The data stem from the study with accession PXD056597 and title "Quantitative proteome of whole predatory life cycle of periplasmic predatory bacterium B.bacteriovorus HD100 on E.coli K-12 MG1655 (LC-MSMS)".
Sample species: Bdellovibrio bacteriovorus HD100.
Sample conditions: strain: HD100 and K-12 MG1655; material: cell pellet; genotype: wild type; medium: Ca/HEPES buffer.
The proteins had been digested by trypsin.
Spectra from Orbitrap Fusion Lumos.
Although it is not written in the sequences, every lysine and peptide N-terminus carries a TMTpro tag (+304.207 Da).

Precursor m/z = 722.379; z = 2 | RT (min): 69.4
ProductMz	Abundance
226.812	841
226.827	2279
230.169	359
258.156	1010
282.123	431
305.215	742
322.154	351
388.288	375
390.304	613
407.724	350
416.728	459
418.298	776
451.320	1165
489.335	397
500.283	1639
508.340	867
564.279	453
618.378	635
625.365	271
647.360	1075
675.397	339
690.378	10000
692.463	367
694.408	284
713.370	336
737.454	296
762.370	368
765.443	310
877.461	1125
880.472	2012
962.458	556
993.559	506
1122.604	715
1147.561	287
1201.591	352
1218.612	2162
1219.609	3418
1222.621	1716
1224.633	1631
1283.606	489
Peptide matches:
  IAEFDLEM[Oxidation]R, 99%
Modifications: oxidation on M8
Elemental formula: C57[13C]7H103N13[15N]2O20S
Cleavages seen: 7 of 8
Protein match: ATP-dependent DNA helicase RecG (recG, Q6MKR1)
Protein positions: 623-631
Precursor neutral mass: 1442.743 Da
Stretches of unproven order: M8-R9
Identified fragments: 258.156 [y_2-CH4SO] | 305.215 [tag ion] | 322.154 [y_2] | 390.304 [a_1] | 418.298 [b_1] | 489.335 [b_2] | 500.283 [y_4-CH4SO] | 564.279 [y_4] | 618.378 [b_3] | 690.378 [parent-CH4SO²⁺] | 713.370 [parent-H2O²⁺] | 737.454 [a_4] | 765.443 [b_4] | 880.472 [b_5] | 962.458 [y_8-CH4SO] | 993.559 [b_6] | 1122.604 [b_7]